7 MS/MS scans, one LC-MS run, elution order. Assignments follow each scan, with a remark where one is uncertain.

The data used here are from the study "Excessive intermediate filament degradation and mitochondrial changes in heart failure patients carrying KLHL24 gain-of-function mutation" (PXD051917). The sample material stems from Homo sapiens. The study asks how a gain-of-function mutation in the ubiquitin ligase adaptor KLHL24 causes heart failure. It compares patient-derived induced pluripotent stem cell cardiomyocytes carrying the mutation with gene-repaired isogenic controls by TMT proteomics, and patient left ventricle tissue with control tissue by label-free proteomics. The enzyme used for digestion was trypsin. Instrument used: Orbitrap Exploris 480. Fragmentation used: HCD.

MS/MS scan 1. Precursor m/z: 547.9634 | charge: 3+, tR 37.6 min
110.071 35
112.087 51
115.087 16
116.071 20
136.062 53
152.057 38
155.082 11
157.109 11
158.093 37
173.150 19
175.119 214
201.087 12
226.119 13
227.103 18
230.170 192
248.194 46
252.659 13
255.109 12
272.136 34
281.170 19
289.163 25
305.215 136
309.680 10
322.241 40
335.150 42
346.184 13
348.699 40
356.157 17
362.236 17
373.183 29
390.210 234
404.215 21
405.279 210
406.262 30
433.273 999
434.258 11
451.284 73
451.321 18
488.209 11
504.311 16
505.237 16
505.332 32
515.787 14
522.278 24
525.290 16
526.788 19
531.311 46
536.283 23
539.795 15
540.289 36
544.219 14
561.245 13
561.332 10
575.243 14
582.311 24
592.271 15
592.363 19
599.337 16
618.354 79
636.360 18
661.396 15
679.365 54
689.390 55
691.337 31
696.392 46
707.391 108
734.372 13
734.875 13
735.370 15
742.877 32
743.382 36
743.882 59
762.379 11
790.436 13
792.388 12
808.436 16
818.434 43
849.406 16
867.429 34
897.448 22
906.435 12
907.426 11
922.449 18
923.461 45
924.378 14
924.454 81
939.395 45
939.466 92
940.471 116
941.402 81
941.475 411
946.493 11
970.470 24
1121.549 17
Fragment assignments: {"175.119": "y1 +R", "599.337": "y6", "696.392": "y7 +P", "348.699": "y7^2", "362.236": "b1 +(+304.21)-G", "433.273": "b2 +A", "504.311": "b3 +A", "561.332": "b4 +G", "618.354": "b5 +G", "689.390": "b6 +A", "818.434": "b7 +E", "946.493": "b8 +Q", "157.109": "y1-H2O", "158.093": "y1-NH3", "525.290": "y5-NH3", "582.311": "y6-NH3", "679.365": "y7-NH3", "404.215": "y8-NH3^2", "1121.549": "y12-NH3", "405.279": "a2", "661.396": "a6", "790.436": "a7", "522.278": "internal PGPGGR", "112.087": "R-NH3 immonium", "305.215": "cleaved tag"}
Suggested sequence: (+304.21)-GAAGGAEQPGPGGRR
Confidence: high
Runners-up: none
Chemical formula: C61[13C]7H113N23[15N]2O22 | Precursor mass error: +1.0 ppm | Intensity explained: 44% | Protein match: Ethanolamine-phosphate cytidylyltransferase (PCYT2, Q99447) | Position in protein: 7-21 | Order not shown by the fragments: G10-R14
Another precursor seems to contribute: (+304.21)-TVSDTNR, charge 2, m/z 548.80; its peaks: y2 289.163, y3 390.210, y4 505.237, b2 505.332, y5 592.271, b3 592.363, y6 691.337, b4 707.391, b5 808.436

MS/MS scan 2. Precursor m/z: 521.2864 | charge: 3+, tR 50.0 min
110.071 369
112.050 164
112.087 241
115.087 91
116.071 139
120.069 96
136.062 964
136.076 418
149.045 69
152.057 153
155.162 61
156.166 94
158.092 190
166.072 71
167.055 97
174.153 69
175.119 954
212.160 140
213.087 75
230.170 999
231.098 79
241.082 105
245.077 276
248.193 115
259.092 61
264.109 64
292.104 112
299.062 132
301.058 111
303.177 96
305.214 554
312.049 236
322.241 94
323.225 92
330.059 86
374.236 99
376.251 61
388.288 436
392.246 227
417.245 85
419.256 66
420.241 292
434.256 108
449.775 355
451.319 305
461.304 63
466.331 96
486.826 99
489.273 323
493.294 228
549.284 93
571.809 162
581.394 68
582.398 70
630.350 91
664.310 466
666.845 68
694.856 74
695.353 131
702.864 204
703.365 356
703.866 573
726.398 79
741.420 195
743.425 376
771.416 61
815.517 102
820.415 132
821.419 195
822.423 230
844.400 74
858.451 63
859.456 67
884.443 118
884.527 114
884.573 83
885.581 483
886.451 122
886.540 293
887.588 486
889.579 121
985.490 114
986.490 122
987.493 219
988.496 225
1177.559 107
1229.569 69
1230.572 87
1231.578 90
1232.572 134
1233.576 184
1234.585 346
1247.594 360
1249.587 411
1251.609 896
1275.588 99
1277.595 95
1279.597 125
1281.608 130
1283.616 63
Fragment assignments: {"175.119": "y1 +R", "303.177": "y2 +Q", "449.775": "y4^2 +YK(+304.21)", "571.809": "y6^2 +ED", "420.241": "b1 +(+304.21)-D", "549.284": "b2 +E", "664.310": "b3 +D", "158.092": "y1-NH3", "392.246": "a1", "112.087": "R-NH3 immonium", "136.076": "Y immonium", "305.214": "cleaved tag"}
Suggested sequence: (+304.21)-DEDYK(+304.21)QR
Confidence: fairly high
Runners-up: none
Chemical formula: C55[13C]14H110N14[15N]4O22 | Precursor mass error: -1.2 ppm | Intensity explained: 20% | Protein match: Heterogeneous nuclear ribonucleoprotein U (HNRNPU, Q00839) | Position in protein: 610-616 | Order not shown by the fragments: Y4-K5

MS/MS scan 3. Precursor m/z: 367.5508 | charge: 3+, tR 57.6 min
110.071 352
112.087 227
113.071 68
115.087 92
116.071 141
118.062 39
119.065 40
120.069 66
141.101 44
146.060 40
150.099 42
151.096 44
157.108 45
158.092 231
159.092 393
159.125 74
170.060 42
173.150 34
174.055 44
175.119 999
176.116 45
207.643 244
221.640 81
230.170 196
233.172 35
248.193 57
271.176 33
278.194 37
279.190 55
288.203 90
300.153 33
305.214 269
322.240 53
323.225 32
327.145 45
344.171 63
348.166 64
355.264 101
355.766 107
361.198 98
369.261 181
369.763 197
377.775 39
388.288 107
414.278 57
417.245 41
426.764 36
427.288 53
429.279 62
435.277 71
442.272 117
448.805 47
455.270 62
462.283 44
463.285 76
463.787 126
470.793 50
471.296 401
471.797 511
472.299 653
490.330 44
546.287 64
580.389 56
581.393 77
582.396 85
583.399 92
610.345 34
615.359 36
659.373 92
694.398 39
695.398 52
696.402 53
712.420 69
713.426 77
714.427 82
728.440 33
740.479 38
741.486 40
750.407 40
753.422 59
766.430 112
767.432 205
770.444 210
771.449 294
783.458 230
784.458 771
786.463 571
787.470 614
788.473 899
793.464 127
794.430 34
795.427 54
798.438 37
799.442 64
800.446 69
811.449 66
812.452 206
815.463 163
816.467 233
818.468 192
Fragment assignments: {"175.119": "y1 +R", "288.203": "y2 +L", "442.272": "y4 +PG", "221.640": "y4^2", "659.373": "b4", "157.108": "y1-H2O", "158.092": "y1-NH3", "271.176": "y2-NH3", "795.427": "b6-H2O", "112.087": "R-NH3 immonium", "305.214": "cleaved tag"}
Suggested sequence: (+304.21)-EPGAPGLR
Confidence: low
Runners-up: (+304.21)-EPGAPGIR (low)

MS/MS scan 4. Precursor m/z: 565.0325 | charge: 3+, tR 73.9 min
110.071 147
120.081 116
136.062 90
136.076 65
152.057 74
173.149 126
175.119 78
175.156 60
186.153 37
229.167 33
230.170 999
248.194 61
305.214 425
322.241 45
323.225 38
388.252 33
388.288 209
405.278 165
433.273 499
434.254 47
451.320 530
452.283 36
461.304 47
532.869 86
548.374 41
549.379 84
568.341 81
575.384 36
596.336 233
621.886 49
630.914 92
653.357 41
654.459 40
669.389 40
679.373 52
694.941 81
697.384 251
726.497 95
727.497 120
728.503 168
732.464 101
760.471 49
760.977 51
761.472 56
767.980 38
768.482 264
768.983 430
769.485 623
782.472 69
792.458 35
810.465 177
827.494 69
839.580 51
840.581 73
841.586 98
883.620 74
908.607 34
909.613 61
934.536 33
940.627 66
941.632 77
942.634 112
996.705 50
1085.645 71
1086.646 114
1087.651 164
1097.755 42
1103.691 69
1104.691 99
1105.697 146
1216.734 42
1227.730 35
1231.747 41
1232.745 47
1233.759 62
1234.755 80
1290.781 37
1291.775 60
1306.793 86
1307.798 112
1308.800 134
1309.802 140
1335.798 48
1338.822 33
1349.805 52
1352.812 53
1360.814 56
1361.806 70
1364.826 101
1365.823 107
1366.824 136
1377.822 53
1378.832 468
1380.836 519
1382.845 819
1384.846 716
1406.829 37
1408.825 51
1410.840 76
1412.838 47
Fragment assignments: {"451.320": "y1 +K(+304.21)", "883.620": "y2 +K(+304.21)", "996.705": "y3 +L", "1097.755": "y4 +T", "549.379": "y4^2", "596.336": "b3 +(+304.21)-SFG", "697.384": "b4 +T", "810.465": "b5 +L", "621.886": "b6^2 +K(+304.21)", "679.373": "b4-H2O", "792.458": "b5-H2O", "568.341": "a3", "669.389": "a4", "782.472": "a5", "120.081": "F immonium", "305.214": "cleaved tag"}
Suggested sequence: (+304.21)-SFGTLK(+304.21)K(+304.21)
Confidence: fairly high
Runners-up: none
Chemical formula: C60[13C]21H136N12[15N]6O19 | Precursor mass error: +0.1 ppm | Intensity explained: 17% | Order not shown by the fragments: S1-G3

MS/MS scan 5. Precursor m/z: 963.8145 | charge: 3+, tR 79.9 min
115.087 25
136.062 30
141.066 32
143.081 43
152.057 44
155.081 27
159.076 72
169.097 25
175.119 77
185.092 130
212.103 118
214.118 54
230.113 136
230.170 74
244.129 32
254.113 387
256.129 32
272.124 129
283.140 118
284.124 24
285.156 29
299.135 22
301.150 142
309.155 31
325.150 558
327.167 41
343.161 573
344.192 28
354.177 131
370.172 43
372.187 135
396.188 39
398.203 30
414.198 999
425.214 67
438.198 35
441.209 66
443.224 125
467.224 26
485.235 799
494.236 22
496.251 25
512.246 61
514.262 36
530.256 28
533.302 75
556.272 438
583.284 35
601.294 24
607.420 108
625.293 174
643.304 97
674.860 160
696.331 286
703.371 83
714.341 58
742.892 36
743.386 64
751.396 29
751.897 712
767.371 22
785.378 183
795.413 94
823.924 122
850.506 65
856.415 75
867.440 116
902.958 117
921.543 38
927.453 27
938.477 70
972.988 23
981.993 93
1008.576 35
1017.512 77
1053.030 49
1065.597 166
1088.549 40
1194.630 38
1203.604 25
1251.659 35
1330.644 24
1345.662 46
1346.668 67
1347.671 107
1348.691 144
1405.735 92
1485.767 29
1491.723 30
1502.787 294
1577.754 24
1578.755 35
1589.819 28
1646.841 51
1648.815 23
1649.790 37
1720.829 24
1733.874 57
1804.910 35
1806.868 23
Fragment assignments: {"175.119": "y1 +R", "607.420": "y2 +K(+304.21)", "850.506": "y5 +GGE", "921.543": "y6 +A", "1008.576": "y7 +S", "1065.597": "y8 +G", "533.302": "y8^2", "1194.630": "y9 +E", "1251.659": "y10 +G", "674.860": "y11^2 +P", "1405.735": "y12 +G", "703.371": "y12^2", "1502.787": "y13 +P", "751.897": "y13^2", "1589.819": "y14 +S", "795.413": "y14^2", "1646.841": "y15 +G", "823.924": "y15^2", "1733.874": "y16 +S", "867.440": "y16^2", "1804.910": "y17 +A", "902.958": "y17^2", "938.477": "y18^2 +A", "981.993": "y19^2 +S", "1017.512": "y20^2 +A", "1053.030": "y21^2 +A", "1088.549": "y22^2 +A", "185.092": "b2 +(+42.01)-AA", "272.124": "b3 +S", "343.161": "b4 +A", "414.198": "b5 +A", "485.235": "b6 +A", "556.272": "b7 +A", "643.304": "b8 +S", "714.341": "b9 +A", "785.378": "b10 +A", "856.415": "b11 +A", "927.453": "b12 +A", "1485.767": "y13-NH3", "742.892": "y13-H2O^2", "743.386": "y13-NH3^2", "972.988": "y19-H2O^2", "254.113": "b3-H2O", "325.150": "b4-H2O", "396.188": "b5-H2O", "467.224": "b6-H2O", "625.293": "b8-H2O", "696.331": "b9-H2O", "767.371": "b10-H2O", "244.129": "a3", "115.087": "internal AA-CO", "141.066": "internal AS-H2O", "143.081": "internal AA", "155.081": "internal PG", "159.076": "internal AS", "212.103": "internal GPG", "214.118": "internal AAA", "230.113": "internal ASA", "284.124": "internal PGE", "285.156": "internal AAAA", "299.135": "internal GSPG", "301.150": "internal ASAA", "309.155": "internal PGPG", "438.198": "internal PGPGE"}
Suggested sequence: (+42.01)-AASAAAASAAAASAASGSPGPGEGSAGGEK(+304.21)R
Confidence: high
Runners-up: none
Chemical formula: C111[13C]7H194N36[15N]2O46 | Precursor mass error: +1.1 ppm | Intensity explained: 83% | Protein match: Transcription intermediary factor 1-beta (TRIM28, Q13263) | Position in protein: 2-32 | Order not shown by the fragments: A1-A2, G27-E29

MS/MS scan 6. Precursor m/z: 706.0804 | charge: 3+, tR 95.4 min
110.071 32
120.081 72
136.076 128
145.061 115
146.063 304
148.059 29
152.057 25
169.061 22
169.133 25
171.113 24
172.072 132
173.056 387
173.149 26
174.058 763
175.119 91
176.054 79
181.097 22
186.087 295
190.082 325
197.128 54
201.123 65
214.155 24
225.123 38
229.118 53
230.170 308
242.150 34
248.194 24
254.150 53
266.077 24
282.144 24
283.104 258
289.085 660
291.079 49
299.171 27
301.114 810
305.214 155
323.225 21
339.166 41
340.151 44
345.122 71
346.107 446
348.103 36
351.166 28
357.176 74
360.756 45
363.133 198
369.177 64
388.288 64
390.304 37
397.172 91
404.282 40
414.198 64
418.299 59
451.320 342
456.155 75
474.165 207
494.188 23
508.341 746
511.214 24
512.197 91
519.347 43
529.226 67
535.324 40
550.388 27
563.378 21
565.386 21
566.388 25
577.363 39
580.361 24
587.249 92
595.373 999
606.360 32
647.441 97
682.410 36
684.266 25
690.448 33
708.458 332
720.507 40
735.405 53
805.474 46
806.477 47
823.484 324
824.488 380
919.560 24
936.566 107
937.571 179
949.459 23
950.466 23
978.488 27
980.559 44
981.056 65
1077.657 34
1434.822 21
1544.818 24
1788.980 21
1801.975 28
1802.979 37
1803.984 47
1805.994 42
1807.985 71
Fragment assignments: {"175.119": "y1 +R", "720.507": "y3 +LK(+304.21)", "360.756": "y3^2", "1077.657": "y6 +LED", "1434.822": "y9 +TQQ", "418.299": "b1 +(+304.21)-L", "519.347": "b2 +T", "682.410": "b3 +Y", "390.304": "a1", "136.076": "Y immonium", "305.214": "cleaved tag"}
Suggested sequence: (+304.21)-LTYTQQLEDLK(+304.21)R
Confidence: fairly high
Runners-up: none
Chemical formula: C82[13C]14H160N20[15N]4O28 | Precursor mass error: +0.4 ppm | Intensity explained: 6% | Protein match: Myosin-7 (MYH7, P12883) | Position in protein: 1306-1317 | Order not shown by the fragments: T4-Q6, L7-D9, L10-K11

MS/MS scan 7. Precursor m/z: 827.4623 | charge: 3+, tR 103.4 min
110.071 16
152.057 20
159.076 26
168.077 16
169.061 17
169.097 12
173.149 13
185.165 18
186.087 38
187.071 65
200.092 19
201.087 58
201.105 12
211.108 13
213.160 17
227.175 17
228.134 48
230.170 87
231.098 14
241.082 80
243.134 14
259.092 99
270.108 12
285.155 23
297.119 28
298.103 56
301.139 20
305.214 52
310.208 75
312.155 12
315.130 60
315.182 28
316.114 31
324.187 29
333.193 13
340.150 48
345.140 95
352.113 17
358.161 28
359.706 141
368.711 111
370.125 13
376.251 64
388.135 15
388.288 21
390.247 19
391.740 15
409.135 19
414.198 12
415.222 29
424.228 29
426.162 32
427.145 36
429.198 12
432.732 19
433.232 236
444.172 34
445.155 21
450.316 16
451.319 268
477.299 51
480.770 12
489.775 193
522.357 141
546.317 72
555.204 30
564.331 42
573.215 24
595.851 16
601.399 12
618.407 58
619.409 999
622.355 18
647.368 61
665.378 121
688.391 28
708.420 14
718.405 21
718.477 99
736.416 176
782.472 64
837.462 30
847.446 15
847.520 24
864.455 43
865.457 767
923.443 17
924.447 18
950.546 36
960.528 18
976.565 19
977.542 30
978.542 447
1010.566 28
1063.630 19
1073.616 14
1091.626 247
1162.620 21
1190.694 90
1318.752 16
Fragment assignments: {"451.319": "y1 +K(+304.21)", "522.357": "y2 +A", "619.409": "y3 +P", "310.208": "y3^2", "718.477": "y4 +V", "847.520": "y5 +E", "976.565": "y6 +E", "1162.620": "y8 +GE", "376.251": "b1 +(+304.21)-A", "477.299": "b2 +T", "564.331": "b3 +S", "665.378": "b4 +T", "736.416": "b5 +A", "865.457": "b6 +E", "978.542": "b7 +L", "1091.626": "b8 +L", "1190.694": "b9 +V", "1318.752": "b10 +Q", "601.399": "y3-H2O", "546.317": "b3-H2O", "647.368": "b4-H2O", "718.405": "b5-H2O", "847.446": "b6-H2O", "960.528": "b7-H2O", "1073.616": "b8-H2O", "708.420": "a5", "837.462": "a6", "950.546": "a7", "1063.630": "a8", "159.076": "internal GE-CO", "169.061": "internal GE-H2O", "169.097": "internal PA", "185.165": "internal LV-CO", "186.087": "internal QG", "187.071": "internal GE", "201.087": "internal AE", "213.160": "internal LV", "227.175": "internal LL", "228.134": "internal VQ", "231.098": "internal EE-CO", "241.082": "internal EE-H2O", "243.134": "internal EL", "259.092": "internal EE", "285.155": "internal VQG", "297.119": "internal QGE-H2O", "298.103": "internal GEE-H2O", "315.130": "internal QGE", "316.114": "internal GEE", "340.150": "internal EEV-H2O", "358.161": "internal EEV", "370.125": "internal EEE-H2O", "388.135": "internal EEE", "414.198": "internal VQGE", "444.172": "internal QGEE", "445.155": "internal GEEE", "305.214": "cleaved tag"}
Suggested sequence: (+304.21)-ATSTAELLVQGEEEVPAK(+304.21)
Confidence: high
Runners-up: none
Chemical formula: C96[13C]14H184N22[15N]4O37 | Precursor mass error: -0.6 ppm | Intensity explained: 74% | Protein match: Titin (TTN, Q8WZ42) | Position in protein: 185-202 | Order not shown by the fragments: G11-E12